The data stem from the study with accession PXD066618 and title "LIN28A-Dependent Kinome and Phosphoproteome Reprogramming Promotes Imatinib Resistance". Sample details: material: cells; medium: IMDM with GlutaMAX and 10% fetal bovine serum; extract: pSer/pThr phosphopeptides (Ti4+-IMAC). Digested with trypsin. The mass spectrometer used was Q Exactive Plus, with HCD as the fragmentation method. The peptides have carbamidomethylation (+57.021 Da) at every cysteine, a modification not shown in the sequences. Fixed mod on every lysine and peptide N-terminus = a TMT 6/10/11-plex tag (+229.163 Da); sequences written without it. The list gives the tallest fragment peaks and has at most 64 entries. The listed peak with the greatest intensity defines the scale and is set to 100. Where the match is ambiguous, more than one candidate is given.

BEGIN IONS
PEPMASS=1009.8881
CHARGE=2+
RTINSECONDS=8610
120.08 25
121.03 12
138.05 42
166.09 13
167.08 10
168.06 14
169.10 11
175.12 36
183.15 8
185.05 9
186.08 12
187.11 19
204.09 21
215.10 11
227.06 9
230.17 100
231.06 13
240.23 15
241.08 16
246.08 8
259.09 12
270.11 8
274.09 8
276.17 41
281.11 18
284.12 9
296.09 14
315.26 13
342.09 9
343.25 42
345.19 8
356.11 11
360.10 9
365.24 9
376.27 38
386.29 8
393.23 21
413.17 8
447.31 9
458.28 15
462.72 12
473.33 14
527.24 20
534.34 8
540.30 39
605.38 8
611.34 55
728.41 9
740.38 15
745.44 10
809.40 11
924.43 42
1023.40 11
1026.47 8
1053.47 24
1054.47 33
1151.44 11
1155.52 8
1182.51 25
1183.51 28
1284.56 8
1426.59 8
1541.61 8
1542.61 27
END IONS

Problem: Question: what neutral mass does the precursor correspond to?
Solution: Neutral mass = 2 × (m/z − 1.00728) = 2017.762 Da.

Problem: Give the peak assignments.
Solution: 120.08 imm(F); 166.09 y1; 230.17 tag ion; 281.11 y2; 342.09 internal EDD-H2O; 360.10 internal EDD; 365.24 a1; 393.23 b1; 540.30 b2; 611.34 b3; 740.38 b4; 809.40 b5-H3PO4; 924.43 b6-H3PO4; 1053.47 b7-H3PO4; 1151.44 b7; 1182.51 b8-H3PO4; 1183.51 b8-H3PO4 M+1; 1426.59 b10-H3PO4; 1541.61 b11-H3PO4

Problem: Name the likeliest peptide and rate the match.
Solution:
1. YFAES(+79.97)DEEEDDVDF - almost certain, 99%